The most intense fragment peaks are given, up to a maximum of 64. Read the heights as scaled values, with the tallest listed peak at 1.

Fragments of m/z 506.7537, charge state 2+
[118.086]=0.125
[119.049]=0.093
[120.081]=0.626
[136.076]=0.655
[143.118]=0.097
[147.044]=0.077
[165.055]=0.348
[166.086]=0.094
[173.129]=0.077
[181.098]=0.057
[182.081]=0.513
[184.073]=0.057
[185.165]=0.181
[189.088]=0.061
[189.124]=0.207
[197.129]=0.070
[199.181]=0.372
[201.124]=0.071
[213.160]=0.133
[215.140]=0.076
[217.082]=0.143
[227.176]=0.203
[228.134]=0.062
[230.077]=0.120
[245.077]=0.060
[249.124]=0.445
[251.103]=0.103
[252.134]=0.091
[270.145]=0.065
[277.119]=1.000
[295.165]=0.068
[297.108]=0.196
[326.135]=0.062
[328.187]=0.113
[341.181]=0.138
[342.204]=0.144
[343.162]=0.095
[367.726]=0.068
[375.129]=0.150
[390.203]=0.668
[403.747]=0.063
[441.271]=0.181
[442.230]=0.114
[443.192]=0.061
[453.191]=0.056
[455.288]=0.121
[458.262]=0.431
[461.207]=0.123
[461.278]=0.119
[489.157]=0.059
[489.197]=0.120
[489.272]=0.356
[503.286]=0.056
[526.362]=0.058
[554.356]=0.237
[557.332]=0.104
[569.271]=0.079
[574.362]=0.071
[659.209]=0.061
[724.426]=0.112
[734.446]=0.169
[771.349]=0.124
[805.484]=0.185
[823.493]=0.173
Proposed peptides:
1. FEIVLNDY - probable
Modified residues: none; Formula: C48H69N9O15; Mass error: +1.5 ppm; Share of listed intensity explained: 44%; Bond coverage: 5 of 7; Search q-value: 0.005; Organism: Homo sapiens; Measured neutral mass: 1011.493 Da
Assignments: 120.081 is imm F, 136.076 is imm Y, 182.081 is y1, 249.124 is a2, 277.119 is b2, 297.108 is y2, 342.204 is internal-EIV, 343.162 is internal-LND, 390.203 is b3, 442.230 is internal-VLND, 461.278 is a4, 489.272 is b4
Likely interfering peptide: LLLDVPTAAV/2 at m/z 506.31, with 118.086 is y1, 189.124 is y2, 227.176 is b2, 455.288 is b4, 458.262 is y5, 554.356 is b5, 557.332 is y6, 823.493 is b8

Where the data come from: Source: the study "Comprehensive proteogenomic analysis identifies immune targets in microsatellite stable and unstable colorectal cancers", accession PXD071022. The sample derives from Homo sapiens. Conditions of this sample: material: primary tumor tissue (large intestine); clinical group: colorectal adenocarcinoma; extract: HLA class I peptides (W6/32 immunoprecipitation). Protease treatment was omitted before the peptides were measured. Instrument | Orbitrap Ascend.